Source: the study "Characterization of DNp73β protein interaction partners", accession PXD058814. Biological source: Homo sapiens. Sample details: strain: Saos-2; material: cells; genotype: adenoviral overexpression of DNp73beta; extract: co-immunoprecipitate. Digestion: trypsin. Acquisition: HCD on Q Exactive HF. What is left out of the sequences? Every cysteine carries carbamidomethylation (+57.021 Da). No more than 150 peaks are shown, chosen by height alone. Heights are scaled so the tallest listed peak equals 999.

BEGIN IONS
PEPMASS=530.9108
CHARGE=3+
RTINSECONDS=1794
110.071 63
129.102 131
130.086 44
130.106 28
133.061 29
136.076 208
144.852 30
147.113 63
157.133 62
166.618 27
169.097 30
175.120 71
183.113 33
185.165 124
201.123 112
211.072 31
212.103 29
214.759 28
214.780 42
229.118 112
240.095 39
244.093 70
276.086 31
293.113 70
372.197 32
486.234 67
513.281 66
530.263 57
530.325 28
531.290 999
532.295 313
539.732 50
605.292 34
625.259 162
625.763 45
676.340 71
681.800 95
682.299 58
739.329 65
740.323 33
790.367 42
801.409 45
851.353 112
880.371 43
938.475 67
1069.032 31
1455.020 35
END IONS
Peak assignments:
175.120 y1
790.367 y6
539.732 y8++
625.259 y10++
681.800 y11++
739.329 y12++
229.118 b2
201.123 a2
625.763 y10++ isotope
682.299 y11++ isotope
Likeliest peptide: IDLGNCQDEKQDR
Confidence: secure
PTMs: only the fixed ones
Chemical formula: C62H103N21O26S
Calculated monoisotopic mass: 1589.7104 Da
Error: +0.1 ppm
Share of listed intensity explained: 20%
From protein: LIM and calponin homology domains-containing protein 1 (LIMCH1, Q9UPQ0)
Residues: 858-870